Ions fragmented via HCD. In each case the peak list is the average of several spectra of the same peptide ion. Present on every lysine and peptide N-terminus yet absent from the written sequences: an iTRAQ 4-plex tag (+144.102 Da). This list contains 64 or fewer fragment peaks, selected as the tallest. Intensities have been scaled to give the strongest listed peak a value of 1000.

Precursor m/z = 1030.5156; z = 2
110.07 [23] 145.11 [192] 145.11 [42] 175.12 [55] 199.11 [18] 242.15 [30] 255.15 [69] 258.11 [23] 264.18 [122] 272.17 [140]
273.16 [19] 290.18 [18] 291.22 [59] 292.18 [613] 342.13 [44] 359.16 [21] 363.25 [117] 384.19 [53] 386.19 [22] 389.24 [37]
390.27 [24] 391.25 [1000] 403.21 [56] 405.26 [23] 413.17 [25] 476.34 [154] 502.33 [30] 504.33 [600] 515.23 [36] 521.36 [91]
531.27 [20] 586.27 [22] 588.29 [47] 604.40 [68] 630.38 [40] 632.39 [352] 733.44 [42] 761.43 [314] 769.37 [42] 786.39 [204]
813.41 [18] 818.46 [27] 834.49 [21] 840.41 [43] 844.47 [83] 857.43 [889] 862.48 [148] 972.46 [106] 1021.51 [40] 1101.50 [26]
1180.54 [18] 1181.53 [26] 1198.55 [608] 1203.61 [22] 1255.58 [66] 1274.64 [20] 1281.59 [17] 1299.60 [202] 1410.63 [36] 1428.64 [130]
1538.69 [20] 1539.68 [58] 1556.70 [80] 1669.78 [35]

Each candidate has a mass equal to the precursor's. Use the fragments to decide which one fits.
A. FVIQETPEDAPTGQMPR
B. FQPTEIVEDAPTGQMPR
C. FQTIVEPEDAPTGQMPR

Option: A; peptide: FVIQETPEDAPTGQMPR.

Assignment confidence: secure
Fragment annotation: 145.11 is tag ion, 175.12 is y(1), 199.11 is int TP, 242.15 is int IQ, 255.15 is y(2)-NH3, 258.11 is int QE, 264.18 is a(1), 272.17 is y(2), 292.18 is b(1), 342.13 is int PED, 359.16 is int QET, 363.25 is a(2), 384.19 is int PTGQ, 386.19 is y(3)-NH3, 391.25 is b(2), 403.21 is y(3), 413.17 is int PEDA, 476.34 is a(3), 504.33 is b(3), 515.23 is int PTGQM, 531.27 is y(4), 588.29 is y(5), 604.40 is a(4), 632.39 is b(4), 733.44 is a(5), 761.43 is b(5), 769.37 is y(7)-NH3, 786.39 is y(7), 834.49 is a(6), 840.41 is y(8)-NH3, 844.47 is b(6)-H2O, 857.43 is y(8), 862.48 is b(6), 972.46 is y(9), 1021.51 is parent-H2O++, 1101.50 is y(10), 1180.54 is y(11)-H2O, 1181.53 is y(11)-NH3, 1198.55 is y(11), 1203.61 is b(9), 1274.64 is b(10), 1281.59 is y(12)-H2O, 1299.60 is y(12), 1410.63 is y(13)-H2O, 1428.64 is y(13), 1538.69 is y(14)-H2O, 1539.68 is y(14)-NH3, 1556.70 is y(14), 1669.78 is y(15)